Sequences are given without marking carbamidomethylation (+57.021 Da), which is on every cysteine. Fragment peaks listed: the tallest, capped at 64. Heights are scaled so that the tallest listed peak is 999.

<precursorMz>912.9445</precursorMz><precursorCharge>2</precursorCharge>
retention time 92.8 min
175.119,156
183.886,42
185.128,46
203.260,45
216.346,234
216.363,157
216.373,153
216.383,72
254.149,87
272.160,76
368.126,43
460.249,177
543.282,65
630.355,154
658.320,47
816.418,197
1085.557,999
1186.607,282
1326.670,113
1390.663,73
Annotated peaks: y(1) 175.119, y(4) 460.249, y(6) 630.355, y(8) 816.418, y(11) 1085.557, y(11)++ 543.282, y(12) 1186.607, y(14) 1390.663, b(2) 185.128, b(3) 272.160, y(13)-H2O++ 658.320, y(14)-CH4SO 1326.670, b(3)-H2O 254.149, internal YGM[+15.9949] 368.126
Putative IDs: {"ALSYGM[+15.9949]TPTAGEGIGIDR": "firm, 99%"}
Theoretical neutral mass: 1823.8724 Da
Cleavages seen: 9 of 17

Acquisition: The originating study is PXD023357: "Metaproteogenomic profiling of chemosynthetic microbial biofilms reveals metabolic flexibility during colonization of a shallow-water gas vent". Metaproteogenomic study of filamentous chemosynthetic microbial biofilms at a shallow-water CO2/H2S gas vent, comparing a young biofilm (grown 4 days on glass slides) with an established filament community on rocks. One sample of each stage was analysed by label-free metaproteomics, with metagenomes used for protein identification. Sample details: organism: microbial mat metagenome (Epsilon- and Gammaproteobacteria); material: filamentous microbial biofilm; setting: shallow-water marine gas vent, about 3 m depth; extract: total protein, Laemmli buffer and urea, in-gel trypsin digest; method: label-free nanoLC-MS/MS, C18, Q Exactive HF, data-dependent acquisition. For digestion, trypsin was used.